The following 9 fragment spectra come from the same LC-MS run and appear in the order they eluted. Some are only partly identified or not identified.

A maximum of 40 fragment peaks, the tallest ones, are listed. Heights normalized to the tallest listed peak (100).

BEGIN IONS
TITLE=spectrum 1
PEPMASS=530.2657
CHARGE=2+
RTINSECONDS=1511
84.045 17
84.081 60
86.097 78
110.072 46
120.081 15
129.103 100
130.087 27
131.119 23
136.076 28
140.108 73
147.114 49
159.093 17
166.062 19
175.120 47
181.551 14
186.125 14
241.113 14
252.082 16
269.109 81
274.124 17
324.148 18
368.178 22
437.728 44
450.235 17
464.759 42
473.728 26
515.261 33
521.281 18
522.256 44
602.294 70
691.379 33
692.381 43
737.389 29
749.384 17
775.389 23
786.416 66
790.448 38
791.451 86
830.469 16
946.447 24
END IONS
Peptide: IC[+57.0215]K[+56.0262]SPNER (90%)
Elemental formula: C43H74N14O15S
Precursor error: -1.0 ppm
Share of listed intensity explained: 26%
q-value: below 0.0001
Observed mass: 1058.517 Da
Order not shown by the fragments: P5-E7
Annotation: 84.045 [immonium E-H2O], 86.097 [immonium L/I], 175.120 [y1], 274.124 [b2], 473.728 [y7++], 515.261 [y4], 602.294 [y5], 786.416 [y6], 946.447 [y7]

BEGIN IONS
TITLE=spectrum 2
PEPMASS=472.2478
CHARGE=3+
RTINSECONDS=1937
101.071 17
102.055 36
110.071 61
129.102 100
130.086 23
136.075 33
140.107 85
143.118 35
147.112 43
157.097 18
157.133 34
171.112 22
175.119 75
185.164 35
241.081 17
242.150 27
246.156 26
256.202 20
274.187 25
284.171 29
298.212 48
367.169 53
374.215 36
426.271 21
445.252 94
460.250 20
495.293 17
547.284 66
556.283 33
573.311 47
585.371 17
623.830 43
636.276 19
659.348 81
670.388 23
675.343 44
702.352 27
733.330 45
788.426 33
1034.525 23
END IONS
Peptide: LK[+56.0262]QSAEEQAQAR (90%)
Elemental formula: C58H99N19O22
Precursor error: +0.3 ppm
Share of listed intensity explained: 31%
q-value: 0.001
Observed mass: 1413.722 Da
Order not shown by the fragments: L1-K2, S4-E6
Annotation: 101.071 [immonium Q], 102.055 [immonium E], 175.119 [y1], 246.156 [y2], 298.212 [b2], 374.215 [y3], 426.271 [b3], 445.252 [y4], 495.293 [b4-H2O], 556.283 [y5-NH3], 573.311 [y5], 702.352 [y6]

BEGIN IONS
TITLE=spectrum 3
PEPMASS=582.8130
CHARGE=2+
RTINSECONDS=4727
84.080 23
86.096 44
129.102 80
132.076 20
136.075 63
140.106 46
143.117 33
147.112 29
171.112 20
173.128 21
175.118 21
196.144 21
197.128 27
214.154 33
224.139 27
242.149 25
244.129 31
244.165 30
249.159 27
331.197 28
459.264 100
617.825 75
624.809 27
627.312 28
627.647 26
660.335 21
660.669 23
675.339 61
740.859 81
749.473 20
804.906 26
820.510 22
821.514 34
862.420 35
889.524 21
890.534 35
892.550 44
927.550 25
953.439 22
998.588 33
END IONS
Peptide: unknown
Observed mass: 1163.611 Da

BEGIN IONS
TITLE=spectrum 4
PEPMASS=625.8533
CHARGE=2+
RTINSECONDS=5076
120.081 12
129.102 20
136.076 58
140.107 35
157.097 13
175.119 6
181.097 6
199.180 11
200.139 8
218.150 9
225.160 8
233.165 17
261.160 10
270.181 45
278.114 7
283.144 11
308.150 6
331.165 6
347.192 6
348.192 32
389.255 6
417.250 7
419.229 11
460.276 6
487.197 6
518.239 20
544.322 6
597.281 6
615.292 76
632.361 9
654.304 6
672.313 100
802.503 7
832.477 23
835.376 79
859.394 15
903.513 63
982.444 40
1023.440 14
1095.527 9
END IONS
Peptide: YK[+56.0262]ASITALEAK (90%)
Elemental formula: C57H95N13O18
Precursor error: +0.2 ppm
Share of listed intensity explained: 31%
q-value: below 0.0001
Observed mass: 1249.692 Da
Order not shown by the fragments: S4-I5, T6-A7, A10-K11
Annotation: 129.102 [y1-H2O], 136.076 [immonium Y], 200.139 [y2-H2O], 218.150 [y2], 331.165 [b2-NH3], 347.192 [y3], 348.192 [b2], 419.229 [b3], 460.276 [y4], 544.322 [y10++], 632.361 [y6], 832.477 [y8], 903.513 [y9]

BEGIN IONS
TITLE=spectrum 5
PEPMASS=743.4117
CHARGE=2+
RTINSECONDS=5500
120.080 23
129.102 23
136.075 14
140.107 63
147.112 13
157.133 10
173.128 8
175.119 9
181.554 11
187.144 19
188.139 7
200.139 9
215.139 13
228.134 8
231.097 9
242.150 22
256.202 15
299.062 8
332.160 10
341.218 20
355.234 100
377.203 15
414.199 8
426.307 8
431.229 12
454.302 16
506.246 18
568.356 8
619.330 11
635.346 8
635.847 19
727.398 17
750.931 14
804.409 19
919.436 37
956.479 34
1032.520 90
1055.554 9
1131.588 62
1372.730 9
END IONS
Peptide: IGK[+56.0262]VLDNAIETEK (90%)
Elemental formula: C65H112N16O23
Precursor error: +0.1 ppm
Share of listed intensity explained: 58%
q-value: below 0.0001
Observed mass: 1484.809 Da
Order not shown by the fragments: G2-K3, N7-A8, T11-E12
Annotation: 129.102 [y1-H2O], 147.112 [y1], 231.097 [ET internal], 242.150 [GK[+56.0262] internal], 341.218 [GK[+56.0262]V internal], 355.234 [b3], 377.203 [y3], 414.199 [LDNA internal], 426.307 [a4], 454.302 [b4], 506.246 [y4], 619.330 [y5], 804.409 [y7], 919.436 [y8], 1032.520 [y9], 1131.588 [y10], 1372.730 [y12]

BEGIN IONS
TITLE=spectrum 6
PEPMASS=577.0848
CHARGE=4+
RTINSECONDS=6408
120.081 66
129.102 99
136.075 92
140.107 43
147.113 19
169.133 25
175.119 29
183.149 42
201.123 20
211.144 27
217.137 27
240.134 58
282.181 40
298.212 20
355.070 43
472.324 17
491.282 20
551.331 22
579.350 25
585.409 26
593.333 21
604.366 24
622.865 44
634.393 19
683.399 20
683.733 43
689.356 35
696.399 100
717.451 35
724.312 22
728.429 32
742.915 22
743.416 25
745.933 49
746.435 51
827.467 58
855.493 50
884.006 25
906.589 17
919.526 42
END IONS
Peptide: EKPLALYVFSHNHK[+56.0262]LIK[+56.0262]R (85%)
Elemental formula: C109H173N29O26
Precursor error: -0.2 ppm
Share of listed intensity explained: 61%
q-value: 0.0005
Observed mass: 2304.310 Da
Order not shown by the fragments: E1-K2, P3-L4, H11-N12, H13-K14, I16-K17
Annotation: 120.081 [immonium F], 136.075 [immonium Y], 175.119 [y1], 183.149 [PL-CO internal], 211.144 [PL internal], 240.134 [b2-H2O], 282.181 [PLA internal], 298.212 [K[+56.0262]L internal], 472.324 [y3], 579.350 [y8++], 585.409 [y4], 622.865 [y9++], 634.393 [b6-H2O], 683.399 [y16+++], 683.733 [y16+++ 13C], 696.399 [y10++], 745.933 [y11++], 746.435 [y11++ 13C], 827.467 [y12++], 884.006 [y13++], 906.589 [y6], 919.526 [y14++]

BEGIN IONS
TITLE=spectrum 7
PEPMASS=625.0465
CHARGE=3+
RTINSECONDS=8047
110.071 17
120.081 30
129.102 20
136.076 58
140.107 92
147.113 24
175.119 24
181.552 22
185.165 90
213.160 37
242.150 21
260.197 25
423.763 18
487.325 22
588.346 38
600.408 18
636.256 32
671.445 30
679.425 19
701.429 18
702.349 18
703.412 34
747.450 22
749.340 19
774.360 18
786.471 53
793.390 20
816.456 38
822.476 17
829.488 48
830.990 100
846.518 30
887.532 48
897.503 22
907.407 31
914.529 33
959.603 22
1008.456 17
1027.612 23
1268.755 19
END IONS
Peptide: VLAK[+56.0262]HGK[+56.0262]LQDAINILK (90%)
Elemental formula: C86H149N23O23
Precursor error: -1.1 ppm
Share of listed intensity explained: 63%
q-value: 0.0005
Observed mass: 1872.118 Da
Order not shown by the fragments: A3-K4, G6-K7, N13-I14
Annotation: 110.071 [immonium H], 129.102 [y1-H2O], 147.113 [y1], 185.165 [a2], 213.160 [b2], 242.150 [GK[+56.0262] internal], 260.197 [y2], 423.763 [b7++], 487.325 [y4], 588.346 [b5-NH3], 600.408 [y5], 671.445 [y6], 703.412 [y12++], 786.471 [y7], 822.476 [y14-NH3++], 829.488 [b7-NH3], 830.990 [y14++], 846.518 [b7], 887.532 [y15++], 897.503 [y8-NH3], 914.529 [y8], 959.603 [b8], 1027.612 [y9], 1268.755 [y11]

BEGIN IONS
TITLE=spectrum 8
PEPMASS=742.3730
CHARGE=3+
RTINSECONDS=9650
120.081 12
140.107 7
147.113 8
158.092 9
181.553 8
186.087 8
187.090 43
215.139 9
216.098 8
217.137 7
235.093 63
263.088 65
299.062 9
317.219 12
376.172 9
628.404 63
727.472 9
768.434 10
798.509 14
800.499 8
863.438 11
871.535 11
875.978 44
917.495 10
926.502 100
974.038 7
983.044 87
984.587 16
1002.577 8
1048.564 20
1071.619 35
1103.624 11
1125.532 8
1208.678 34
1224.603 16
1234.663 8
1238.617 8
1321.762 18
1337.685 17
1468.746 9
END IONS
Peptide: NATNVEQSFMTMAAEIK[+56.0262]KR (20%); else NATNVEQSFMTMAAEIKK[+56.0262]R (15%)
The peaks do not settle the modification site.
Observed mass: 2224.097 Da
Annotation (top candidate): 120.081 [immonium F], 158.092 [a2], 186.087 [b2], 800.499 [y6], 863.438 [y14++], 871.535 [y7], 1002.577 [y8], 1103.624 [y9], 1234.663 [y10]

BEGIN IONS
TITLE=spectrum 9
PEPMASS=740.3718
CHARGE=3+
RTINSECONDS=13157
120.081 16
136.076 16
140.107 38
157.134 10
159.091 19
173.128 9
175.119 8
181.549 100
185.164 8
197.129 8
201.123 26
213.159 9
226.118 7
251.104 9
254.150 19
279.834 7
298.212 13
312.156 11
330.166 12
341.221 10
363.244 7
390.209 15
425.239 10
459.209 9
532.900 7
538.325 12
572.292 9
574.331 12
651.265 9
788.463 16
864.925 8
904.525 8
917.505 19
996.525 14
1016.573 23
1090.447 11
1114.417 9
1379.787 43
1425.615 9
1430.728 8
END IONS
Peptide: GTGLDEAMEWLVETLK[+56.0262]SRQ (40%)
Observed mass: 2218.094 Da
Annotation: 159.091 [immonium W], 390.209 [y3], 574.331 [y4], 788.463 [y6], 917.505 [y7], 1016.573 [y8], 1090.447 [b10]

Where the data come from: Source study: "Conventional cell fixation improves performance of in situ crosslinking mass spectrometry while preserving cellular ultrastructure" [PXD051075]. Organisms in this study: Escherichia coli and Homo sapiens. For digestion, trypsin was used. Instrument = Orbitrap Eclipse; fragmentation = HCD.